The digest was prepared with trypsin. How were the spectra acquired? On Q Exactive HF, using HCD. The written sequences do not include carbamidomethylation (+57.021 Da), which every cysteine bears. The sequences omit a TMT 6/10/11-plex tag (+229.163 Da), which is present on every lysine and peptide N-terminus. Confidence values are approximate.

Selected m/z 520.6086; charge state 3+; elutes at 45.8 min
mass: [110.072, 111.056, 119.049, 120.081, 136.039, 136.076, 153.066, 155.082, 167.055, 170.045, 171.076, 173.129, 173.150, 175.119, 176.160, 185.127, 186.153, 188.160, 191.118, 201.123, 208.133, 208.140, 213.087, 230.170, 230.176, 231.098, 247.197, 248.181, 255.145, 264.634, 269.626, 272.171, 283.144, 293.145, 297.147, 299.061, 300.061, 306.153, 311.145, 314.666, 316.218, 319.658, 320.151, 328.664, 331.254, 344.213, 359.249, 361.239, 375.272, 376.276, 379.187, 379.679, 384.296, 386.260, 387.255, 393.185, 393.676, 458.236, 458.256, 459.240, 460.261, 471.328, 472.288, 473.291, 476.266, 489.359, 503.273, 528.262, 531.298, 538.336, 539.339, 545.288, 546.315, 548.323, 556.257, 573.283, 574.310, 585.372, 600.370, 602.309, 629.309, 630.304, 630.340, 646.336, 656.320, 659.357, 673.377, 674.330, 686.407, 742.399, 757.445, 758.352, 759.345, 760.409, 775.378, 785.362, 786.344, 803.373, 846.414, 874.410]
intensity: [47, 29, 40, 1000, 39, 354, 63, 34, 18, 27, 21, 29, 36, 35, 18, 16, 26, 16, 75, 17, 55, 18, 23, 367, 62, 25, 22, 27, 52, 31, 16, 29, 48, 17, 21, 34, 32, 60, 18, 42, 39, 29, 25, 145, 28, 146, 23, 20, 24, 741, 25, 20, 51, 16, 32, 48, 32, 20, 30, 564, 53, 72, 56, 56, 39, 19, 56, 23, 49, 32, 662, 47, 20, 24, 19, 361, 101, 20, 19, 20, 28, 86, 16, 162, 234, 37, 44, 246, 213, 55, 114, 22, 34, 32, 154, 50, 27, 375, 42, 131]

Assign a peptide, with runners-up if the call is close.
#1 NDNTEAFYK	0.99

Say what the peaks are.
Imm-F (120.08), Imm-Y (136.08), TE-H2O internal (213.09), intact tag (230.17), TE internal (231.10), a1 (316.22), b1 (344.21), y1-NH3 (359.25), y1 (376.28), b2 (459.24), y2 (539.34), a3 (545.29), b3-NH3 (556.26), b3 (573.28), a4 (646.34), b4-H2O (656.32), b4 (674.33), y3 (686.41), y4 (757.45), a5 (775.38), b5-H2O (785.36), b5-NH3 (786.34), b5 (803.37), a6 (846.41), b6 (874.41)

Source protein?
DnaJ homolog subfamily C member 3 (DNAJC3, Q13217), residues 219 to 227.

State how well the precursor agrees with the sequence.
+0.4 ppm, based on a calculated m/z of 520.6084.

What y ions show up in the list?
y1, y2, y3 and y4.

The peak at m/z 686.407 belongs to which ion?
At m/z 686.407: y3, corresponding to the last 3 residues (FYK), charge 1+.